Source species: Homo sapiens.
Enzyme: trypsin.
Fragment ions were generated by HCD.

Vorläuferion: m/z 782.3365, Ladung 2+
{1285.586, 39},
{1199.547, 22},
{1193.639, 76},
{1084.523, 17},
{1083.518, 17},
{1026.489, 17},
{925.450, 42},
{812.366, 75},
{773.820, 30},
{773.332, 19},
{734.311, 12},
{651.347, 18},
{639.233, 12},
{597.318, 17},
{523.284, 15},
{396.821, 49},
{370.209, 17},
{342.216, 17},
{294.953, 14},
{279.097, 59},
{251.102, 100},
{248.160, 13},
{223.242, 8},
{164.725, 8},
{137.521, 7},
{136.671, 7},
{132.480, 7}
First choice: DYSDGTIC[Carbamidomethyl]Q[Deamidated]FQTK
Confidence: 0.90
Lower-ranked matches: DYSDGTIC[Carbamidomethyl]QFQ[Deamidated]TK (0.10)
Chemical formula: C66H98N16O26S | Precursor mass error: +1.6 ppm | Bonds covered: 7 of 12 | Source protein: Golgin subfamily A member 7B (GOLGA7B, Q2TAP0) | Protein positions: 26-38 | Taxon: Homo sapiens
Fragment assignments for the leading candidate: y2 = 248.160; y4 = 523.284; y6 = 812.366; y7 = 925.450; y8 = 1026.489; y9 = 1083.518; y11 = 1285.586; b2 = 279.097; b6 = 639.233; b7-H2O = 734.311; a2 = 251.102; p-H2O++ = 773.332; p-NH3++ = 773.820; y9 M+1 = 1084.523